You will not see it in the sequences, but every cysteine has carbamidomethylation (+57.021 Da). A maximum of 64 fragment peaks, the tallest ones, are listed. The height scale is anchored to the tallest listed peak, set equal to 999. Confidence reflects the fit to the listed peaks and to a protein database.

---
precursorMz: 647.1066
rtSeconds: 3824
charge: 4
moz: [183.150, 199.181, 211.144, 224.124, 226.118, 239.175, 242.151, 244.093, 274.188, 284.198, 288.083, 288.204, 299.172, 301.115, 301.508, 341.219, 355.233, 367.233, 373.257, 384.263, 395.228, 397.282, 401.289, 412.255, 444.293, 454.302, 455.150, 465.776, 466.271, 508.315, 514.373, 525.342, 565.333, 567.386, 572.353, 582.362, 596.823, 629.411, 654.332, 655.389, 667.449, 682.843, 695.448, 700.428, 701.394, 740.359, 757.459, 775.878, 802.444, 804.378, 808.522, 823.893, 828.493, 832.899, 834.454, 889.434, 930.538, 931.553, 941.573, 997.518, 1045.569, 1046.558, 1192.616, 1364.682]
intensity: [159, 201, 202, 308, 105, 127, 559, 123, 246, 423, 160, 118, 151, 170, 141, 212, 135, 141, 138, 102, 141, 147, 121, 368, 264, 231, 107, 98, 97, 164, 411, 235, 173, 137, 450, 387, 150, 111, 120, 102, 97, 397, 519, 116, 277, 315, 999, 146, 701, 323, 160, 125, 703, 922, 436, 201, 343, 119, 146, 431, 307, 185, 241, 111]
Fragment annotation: 274.188 y_2; 373.257 y_3; 444.293 y_4; 572.353 y_5; 701.394 y_6; 802.444 y_7; 930.538 y_8; 465.776 y_8²⁺; 1045.569 y_9; 596.823 y_10²⁺; 654.332 y_11²⁺; 1364.682 y_12; 682.843 y_12²⁺; 740.359 y_13²⁺; 775.878 y_14²⁺; 804.378 y_15²⁺; 832.899 y_16²⁺; 889.434 y_17²⁺; 284.198 b_3; 412.255 b_4; 525.342 b_5; 582.362 b_6; 695.448 b_7; 808.522 b_8; 823.893 y_16-H2O²⁺; 395.228 b_4-NH3; 508.315 b_5-NH3; 565.333 b_6-NH3; 384.263 a_4; 667.449 a_7; 242.151 internal-IQ; 244.093 internal-GAD; 288.083 internal-DGD; 299.172 internal-QIG; 301.115 internal-GGAD; 341.219 internal-VIQ; 355.233 internal-IQI; 397.282 internal-IGII; 454.302 internal-VIQI
Rank 1: AVIQIGIIIGGADGDFDKTEQAVVR (0.99)
Calculated monoisotopic mass: 2584.3861 Da
Matched intensity: 63%
Bonds covered: 21 of 24
Order taken from the database: A1-I3, V24-R25

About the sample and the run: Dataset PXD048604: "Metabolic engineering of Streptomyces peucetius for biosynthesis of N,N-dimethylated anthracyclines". Derived from Streptomyces peucetius subsp. caesius. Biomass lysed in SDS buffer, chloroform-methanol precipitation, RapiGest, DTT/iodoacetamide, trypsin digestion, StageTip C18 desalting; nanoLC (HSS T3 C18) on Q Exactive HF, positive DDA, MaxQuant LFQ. Proteolytic enzyme: trypsin. Instrument and fragmentation method: Q Exactive HF, HCD.